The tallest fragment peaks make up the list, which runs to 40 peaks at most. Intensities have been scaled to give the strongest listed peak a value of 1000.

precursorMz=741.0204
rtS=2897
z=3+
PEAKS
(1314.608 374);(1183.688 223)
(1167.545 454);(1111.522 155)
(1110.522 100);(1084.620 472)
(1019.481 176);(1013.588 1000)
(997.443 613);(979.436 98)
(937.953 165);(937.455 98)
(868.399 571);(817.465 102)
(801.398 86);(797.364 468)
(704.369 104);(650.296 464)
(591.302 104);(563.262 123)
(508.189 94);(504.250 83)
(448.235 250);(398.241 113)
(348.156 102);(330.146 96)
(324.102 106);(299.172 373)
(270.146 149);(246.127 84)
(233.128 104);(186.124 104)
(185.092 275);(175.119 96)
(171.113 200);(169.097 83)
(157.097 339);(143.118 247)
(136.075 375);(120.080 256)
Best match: SPYC[Carbamidomethyl]ITK[Carbamidomethyl]FGIEAFSDC[Carbamidomethyl]LR [0.70]; alternatively anything else [0.30]
Observed mass: 2220.039 Da
Annotated peaks: 997.443 is y8 | 868.399 is y7 | 797.364 is y6 | 650.296 is y5 | 1167.545 is y10 | 136.075 is immonium Y | 1314.608 is y11 | 157.097 is a2 | 185.092 is b2 | 120.080 is immonium F | 448.235 is y3 | 143.118 is int(GI-CO) | 171.113 is int(GI) | 937.953 is y15^2 M+1 | 1111.522 is b9 | 563.262 is y4 | 324.102 is int(YC[Carbamidomethyl]) | 348.156 is b3 | 1110.522 is y9 | 979.436 is y8-H2O | 937.455 is y15^2 | 330.146 is b3-H2O | 175.119 is y1 | 508.189 is b4

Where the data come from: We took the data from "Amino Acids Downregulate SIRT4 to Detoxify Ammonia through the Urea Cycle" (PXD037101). Species of origin: Mus musculus. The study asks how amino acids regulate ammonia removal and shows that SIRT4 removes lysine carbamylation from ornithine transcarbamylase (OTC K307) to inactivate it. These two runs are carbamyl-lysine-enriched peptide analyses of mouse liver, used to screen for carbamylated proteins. The sample: material: liver; extract: carbamyl-lysine peptide immunoenrichment. Proteins were proteolysed with trypsin. Instrument: Orbitrap Fusion Lumos, HCD.